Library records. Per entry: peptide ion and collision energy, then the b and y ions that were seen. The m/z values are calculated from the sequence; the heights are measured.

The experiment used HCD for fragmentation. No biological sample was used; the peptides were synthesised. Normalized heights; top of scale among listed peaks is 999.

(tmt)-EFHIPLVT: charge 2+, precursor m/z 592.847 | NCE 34
{643.340, 999} (b3) | {756.424, 739} (b4) | {378.716, 440} (b4²⁺) | {483.784, 390} (b6²⁺) | {427.242, 320} (b5²⁺) | {429.271, 250} (y4) |
{506.281, 170} (b2) | {219.134, 100} (y2) | {359.213, 50} (b1) | {533.318, 50} (b7²⁺) | {110.071, 40} (immonium H) | {332.218, 10} (y3)

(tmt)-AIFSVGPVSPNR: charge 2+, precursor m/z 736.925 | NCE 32
{1059.558, 999} (y10) | {301.207, 932} (b1) | {414.291, 866} (b2) | {726.389, 666} (y7) | {1172.642, 633} (y11) | {912.490, 533} (y9) |
{648.392, 500} (b4) | {804.482, 500} (b6) | {561.360, 466} (b3) | {747.460, 466} (b5) | {1087.635, 400} (b9) | {175.119, 300} (y1) |
{825.458, 300} (y8) | {1000.603, 300} (b8) | {669.368, 233} (y6) | {386.215, 166} (y3) | {473.247, 166} (y4) | {1298.731, 133} (b11) |
{901.534, 67} (b7)

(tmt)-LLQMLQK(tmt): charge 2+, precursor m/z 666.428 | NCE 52
{343.254, 999} (b1) | {456.338, 400} (b2) | {584.397, 380} (b3) | {376.276, 240} (y1) | {504.334, 110} (y2) | {715.437, 80} (b4) |
{617.418, 50} (y3) | {748.459, 30} (y4) | {828.521, 20} (b5)

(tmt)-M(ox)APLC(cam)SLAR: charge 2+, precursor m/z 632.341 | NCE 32
{887.477, 999} (y8) | {816.440, 919} (y7) | {175.119, 839} (y1) | {377.206, 390} (b1) | {448.243, 300} (b2) | {905.442, 210} (b6) |
{1089.563, 180} (b8) | {658.380, 170} (b4) | {1018.526, 140} (b7) | {818.410, 100} (b5) | {446.272, 70} (y4) | {359.240, 60} (y3) |
{606.303, 60} (y5) | {246.156, 50} (y2) | {719.387, 40} (y6)

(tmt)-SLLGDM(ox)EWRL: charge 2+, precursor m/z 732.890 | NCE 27
{715.419, 999} (b5) | {474.282, 819} (y3) | {750.360, 709} (y5) | {991.497, 500} (b7) | {667.342, 320} (b9²⁺) | {543.370, 250} (b3) |
{430.286, 200} (b2) | {317.202, 190} (b1) | {922.409, 120} (y7) | {1035.493, 80} (y8) | {288.203, 70} (y2) | {600.392, 50} (b4) |
{1148.577, 50} (y9)

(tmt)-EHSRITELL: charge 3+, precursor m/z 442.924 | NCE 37
{245.186, 999} (y2) | {541.793, 639} (b7²⁺) | {132.102, 310} (y1) | {370.206, 150} (b4²⁺) | {477.272, 150} (b6²⁺) | {359.213, 70} (b1) |
{426.748, 30} (b5²⁺) | {496.272, 30} (b2) | {598.335, 30} (b8²⁺) | {248.639, 20} (b2²⁺) | {583.304, 10} (b3)

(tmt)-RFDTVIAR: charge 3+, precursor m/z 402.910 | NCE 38
{324.687, 999} (b3²⁺) | {359.240, 649} (y3) | {175.119, 539} (y1) | {559.356, 370} (y5) | {458.309, 290} (y4) | {246.156, 260} (y2) |
{193.639, 250} (b1²⁺) | {424.745, 220} (b5²⁺) | {375.211, 190} (b4²⁺) | {481.287, 120} (b6²⁺) | {821.452, 90} (y7) | {386.271, 70} (b1)

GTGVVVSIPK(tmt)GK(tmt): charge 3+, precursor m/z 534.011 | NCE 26
{444.308, 999} (y4²⁺) | {643.434, 719} (y8²⁺) | {593.900, 679} (y7²⁺) | {544.366, 659} (y6²⁺) | {500.850, 150} (y5²⁺) | {315.166, 130} (b4) |
{376.276, 120} (y1) | {414.235, 120} (b5) | {721.479, 40} (y10²⁺) | {713.419, 20} (b8)

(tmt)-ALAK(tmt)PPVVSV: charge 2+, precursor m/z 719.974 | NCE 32
{568.384, 999} (b7²⁺) | {617.918, 929} (b8²⁺) | {597.361, 519} (y6) | {661.434, 360} (b9²⁺) | {842.586, 300} (b4) | {301.207, 160} (b1) |
{414.291, 140} (b2) | {485.328, 110} (b3) | {954.619, 70} (y7) | {1138.740, 70} (y9) | {470.323, 60} (b5²⁺) | {1025.656, 60} (y8) |
{205.118, 30} (y2) | {569.873, 30} (y9²⁺) | {1135.760, 20} (b7) | {500.308, 10} (y5) | {518.850, 10} (b6²⁺)